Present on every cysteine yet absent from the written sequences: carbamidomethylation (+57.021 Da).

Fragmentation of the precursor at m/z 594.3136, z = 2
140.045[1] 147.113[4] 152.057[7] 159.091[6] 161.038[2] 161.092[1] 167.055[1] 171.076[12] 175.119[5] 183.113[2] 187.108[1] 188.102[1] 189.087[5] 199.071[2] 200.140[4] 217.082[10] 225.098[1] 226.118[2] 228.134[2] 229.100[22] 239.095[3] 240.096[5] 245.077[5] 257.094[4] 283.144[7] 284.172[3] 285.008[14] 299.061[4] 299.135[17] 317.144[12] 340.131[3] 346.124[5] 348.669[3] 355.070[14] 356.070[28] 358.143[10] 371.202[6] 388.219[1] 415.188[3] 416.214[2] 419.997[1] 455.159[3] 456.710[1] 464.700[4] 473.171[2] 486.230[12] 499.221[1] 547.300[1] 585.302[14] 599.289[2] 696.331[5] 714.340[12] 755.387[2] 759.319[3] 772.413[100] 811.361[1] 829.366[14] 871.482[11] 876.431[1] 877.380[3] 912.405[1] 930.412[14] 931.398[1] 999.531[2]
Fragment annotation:
- 175.119: y1 +R
- 547.300: y4 +LCV
- 772.413: y6 +PQ
- 871.482: y7 +V
- 999.531: y8 +Q
- 189.087: b2 +ST
- 317.144: b3 +Q
- 416.214: b4 +V
- 755.387: y6-17
- 171.076: b2-18
- 299.135: b3-18
- 161.092: a2
- 388.219: a4
- 585.302: p-18^2
- 200.140: internal QV-28
- 226.118: internal PQ
- 228.134: internal QV
Proposed peptides:
1) STQVPQLCVR [99%]
Calculated monoisotopic mass: 1186.6128 Da
Bonds covered: 5 of 9
Observed mass: 1186.613 Da
Order taken from the database: S1-T2, P5-Q6, L7-V9

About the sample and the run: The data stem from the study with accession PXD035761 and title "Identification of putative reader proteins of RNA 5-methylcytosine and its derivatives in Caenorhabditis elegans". Sample origin: Caenorhabditis elegans. Sample conditions: material: whole worm lysate, RNA bait pulldown; time: gravid adult; medium: NGM plates with E. coli HB101. Protein cleavage by trypsin. Measurements were performed with Q Exactive as the instrument. These are deconvoluted peaks, so an ion of higher charge, the precursor included, can appear at its 1+ m/z.